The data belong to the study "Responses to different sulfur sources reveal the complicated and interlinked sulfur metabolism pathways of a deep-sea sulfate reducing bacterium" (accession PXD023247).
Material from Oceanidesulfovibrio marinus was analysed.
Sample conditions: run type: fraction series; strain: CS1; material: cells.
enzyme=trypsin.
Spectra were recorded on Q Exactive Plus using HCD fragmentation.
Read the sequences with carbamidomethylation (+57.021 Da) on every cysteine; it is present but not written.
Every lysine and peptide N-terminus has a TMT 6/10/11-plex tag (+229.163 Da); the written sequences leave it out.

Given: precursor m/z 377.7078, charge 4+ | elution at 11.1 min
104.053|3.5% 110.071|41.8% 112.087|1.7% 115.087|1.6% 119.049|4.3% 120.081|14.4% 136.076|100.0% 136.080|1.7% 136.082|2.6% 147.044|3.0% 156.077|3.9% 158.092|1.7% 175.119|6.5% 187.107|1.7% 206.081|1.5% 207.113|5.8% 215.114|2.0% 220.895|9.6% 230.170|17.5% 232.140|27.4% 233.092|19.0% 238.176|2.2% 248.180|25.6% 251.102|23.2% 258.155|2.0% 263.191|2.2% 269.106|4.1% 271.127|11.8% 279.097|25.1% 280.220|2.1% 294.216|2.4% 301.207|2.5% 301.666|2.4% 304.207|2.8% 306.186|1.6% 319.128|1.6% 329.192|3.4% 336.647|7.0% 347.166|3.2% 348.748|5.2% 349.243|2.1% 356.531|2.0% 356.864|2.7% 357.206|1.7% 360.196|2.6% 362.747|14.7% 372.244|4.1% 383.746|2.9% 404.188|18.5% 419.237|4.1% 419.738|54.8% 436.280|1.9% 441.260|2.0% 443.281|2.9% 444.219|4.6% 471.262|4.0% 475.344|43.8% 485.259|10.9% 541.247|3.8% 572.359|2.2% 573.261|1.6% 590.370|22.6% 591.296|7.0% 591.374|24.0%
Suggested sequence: KHFEDAM(ox)R - 90%
Backbone bonds with an ion: 4 of 7 | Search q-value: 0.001 | From protein: (Fe-S)-binding protein (DQK91_09065, A0A6P1ZGE9) | Protein positions: 264-271 | Protein's organism: Oceanidesulfovibrio marinus | Neutral mass: 1506.802 Da
Fragment annotation: M immonium = 104.053 | H immonium = 110.071 | R-17 immonium = 112.087 | F immonium = 120.081 | y1-17 = 158.092 | y1 = 175.119 | intact tag = 230.170 | y2-64 = 258.155 | b1^2 = 294.216 | y3-64 = 329.192 | b2^2 = 362.747 | b3^2 = 436.280 | y4-64 = 444.219 | y5-64 = 573.261